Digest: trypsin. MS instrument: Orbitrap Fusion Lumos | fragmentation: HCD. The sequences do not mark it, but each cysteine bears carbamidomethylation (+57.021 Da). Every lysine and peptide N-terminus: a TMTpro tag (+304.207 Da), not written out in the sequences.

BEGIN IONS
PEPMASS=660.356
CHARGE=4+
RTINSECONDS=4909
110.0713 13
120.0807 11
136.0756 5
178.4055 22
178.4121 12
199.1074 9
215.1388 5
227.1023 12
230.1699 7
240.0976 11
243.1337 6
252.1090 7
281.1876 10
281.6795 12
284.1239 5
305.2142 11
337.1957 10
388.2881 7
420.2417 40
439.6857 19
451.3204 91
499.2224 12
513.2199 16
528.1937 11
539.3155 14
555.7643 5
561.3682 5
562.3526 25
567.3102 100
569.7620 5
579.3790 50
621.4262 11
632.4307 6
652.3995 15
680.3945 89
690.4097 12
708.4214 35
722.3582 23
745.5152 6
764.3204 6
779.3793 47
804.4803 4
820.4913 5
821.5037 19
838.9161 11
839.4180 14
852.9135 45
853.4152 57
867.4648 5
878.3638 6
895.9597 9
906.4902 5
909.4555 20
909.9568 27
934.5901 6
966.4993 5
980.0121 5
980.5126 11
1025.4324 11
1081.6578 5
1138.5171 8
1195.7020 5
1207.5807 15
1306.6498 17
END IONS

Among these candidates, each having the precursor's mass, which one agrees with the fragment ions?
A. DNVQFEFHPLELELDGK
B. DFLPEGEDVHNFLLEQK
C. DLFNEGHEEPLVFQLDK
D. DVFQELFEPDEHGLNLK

Best fit: B
The b and y ions that match come to 2 for A, 18 for B, 5 for C and 2 for D.

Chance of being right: 99%
Fragment annotation: 451.3204 is y1, 579.3790 is y2, 708.4214 is y3, 821.5037 is y4, 934.5901 is y5, 1081.6578 is y6, 1195.7020 is y7, 980.0121 is y14^2, 420.2417 is b1, 567.3102 is b2, 680.3945 is b3, 906.4902 is b5, 1207.5807 is b8, 1306.6498 is b9, 722.3582 is b10^2, 779.3793 is b11^2, 852.9135 is b12^2, 909.4555 is b13^2, 561.3682 is y2-H2O, 562.3526 is y2-NH3, 281.6795 is y2-NH3^2, 690.4097 is y3-H2O, 804.4803 is y4-NH3, 539.3155 is a2, 652.3995 is a3, 199.1074 is internal-PE-CO, 215.1388 is internal-LE-CO, 227.1023 is internal-PE, 243.1337 is internal-LE, 252.1090 is internal-HN, 284.1239 is internal-PEG, 528.1937 is internal-PEGED, 110.0713 is H immonium, 120.0807 is F immonium, 305.2142 is intact tag, 853.4152 is b12^2 iso1, 909.9568 is b13^2 iso1, 980.5126 is y14^2 iso1